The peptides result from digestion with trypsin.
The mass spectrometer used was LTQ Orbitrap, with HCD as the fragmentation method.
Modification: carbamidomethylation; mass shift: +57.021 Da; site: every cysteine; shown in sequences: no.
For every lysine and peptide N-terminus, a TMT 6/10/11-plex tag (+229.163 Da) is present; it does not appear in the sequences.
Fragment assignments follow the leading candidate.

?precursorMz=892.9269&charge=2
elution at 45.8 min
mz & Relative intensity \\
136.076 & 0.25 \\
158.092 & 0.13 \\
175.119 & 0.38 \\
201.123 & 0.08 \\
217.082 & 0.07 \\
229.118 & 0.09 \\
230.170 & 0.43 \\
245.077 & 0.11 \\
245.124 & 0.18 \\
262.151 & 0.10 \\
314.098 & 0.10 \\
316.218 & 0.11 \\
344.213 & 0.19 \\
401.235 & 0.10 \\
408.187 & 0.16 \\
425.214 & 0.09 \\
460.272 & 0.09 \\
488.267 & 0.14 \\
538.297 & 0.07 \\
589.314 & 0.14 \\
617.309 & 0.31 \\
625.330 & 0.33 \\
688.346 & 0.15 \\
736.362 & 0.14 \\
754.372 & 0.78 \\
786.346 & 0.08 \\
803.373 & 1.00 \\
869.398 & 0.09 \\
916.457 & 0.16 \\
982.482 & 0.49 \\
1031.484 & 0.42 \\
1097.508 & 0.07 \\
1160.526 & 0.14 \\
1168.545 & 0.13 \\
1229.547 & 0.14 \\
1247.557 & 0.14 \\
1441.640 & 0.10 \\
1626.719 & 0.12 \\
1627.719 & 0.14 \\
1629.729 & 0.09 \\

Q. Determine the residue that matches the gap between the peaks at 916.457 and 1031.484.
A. Gap 115.027: aspartate (D), residue mass 115.027.

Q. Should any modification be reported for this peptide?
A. Modifications to report: none.

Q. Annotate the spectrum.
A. 175.119: y1 +R, 262.151: y2 +S, 425.214: y3 +Y, 538.297: y4 +L, 625.330: y5 +S, 754.372: y6 +E, 869.398: y7 +D, 982.482: y8 +I, 1097.508: y9 +D, 1168.545: y10 +A, 1441.640: y13 +GSE, 344.213: b1 +N, 401.235: b2 +G, 488.267: b3 +S, 617.309: b4 +E, 688.346: b5 +A, 803.373: b6 +D, 916.457: b7 +I, 1031.484: b8 +D, 1160.526: b9 +E, 1247.557: b10 +S, 158.092: y1-NH3, 245.124: y2-NH3, 408.187: y3-NH3, 736.362: y6-H2O, 786.346: b6-NH3, 1229.547: b10-H2O, 316.218: a1, 460.272: a3, 589.314: a4, 201.123: internal-SL, 217.082: internal-SE, 229.118: internal-DI, 245.077: internal-DE, 136.076: imm. Y, 230.170: tag ion

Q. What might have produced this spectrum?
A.
1. NGSEADIDESLYSR: very strong, 99%

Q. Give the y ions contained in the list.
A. y1, y2, y3, y4, y5, y6, y7, y8, y9, y10 and y13.